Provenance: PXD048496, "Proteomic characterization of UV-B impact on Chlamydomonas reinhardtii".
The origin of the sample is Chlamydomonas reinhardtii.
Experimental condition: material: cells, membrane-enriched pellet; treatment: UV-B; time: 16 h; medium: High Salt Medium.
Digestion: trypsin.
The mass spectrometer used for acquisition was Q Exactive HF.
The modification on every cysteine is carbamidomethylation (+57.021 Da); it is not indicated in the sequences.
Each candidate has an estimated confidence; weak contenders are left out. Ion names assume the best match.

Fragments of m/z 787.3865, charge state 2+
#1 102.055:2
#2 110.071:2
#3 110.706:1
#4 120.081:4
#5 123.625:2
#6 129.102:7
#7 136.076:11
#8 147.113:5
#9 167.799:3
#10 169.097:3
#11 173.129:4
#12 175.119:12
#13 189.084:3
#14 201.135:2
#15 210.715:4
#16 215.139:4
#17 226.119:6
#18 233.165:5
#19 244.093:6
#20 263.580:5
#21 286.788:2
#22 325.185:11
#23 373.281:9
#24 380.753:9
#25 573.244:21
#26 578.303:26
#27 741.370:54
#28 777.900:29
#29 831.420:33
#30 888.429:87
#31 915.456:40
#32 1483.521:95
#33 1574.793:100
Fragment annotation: [(102.055, "Imm-E"), (120.081, "Imm-F"), (136.076, "Imm-Y"), (173.129, "a2+"), (175.119, "y1+"), (573.244, "b5+"), (578.303, "y4+"), (741.370, "y5+"), (888.429, "y6+")]
Possible peptides:
* ISEDQLFYFQQR (confidence 90%)
Modified residues: none | Theoretical neutral mass: 1572.7573 Da | Precursor error: +0.8 ppm | Explained intensity: 36% | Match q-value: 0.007 | Protein match: Iron-sulfur cluster assembly protein (CHLRE_15g643600v5, A0A2K3CWZ1)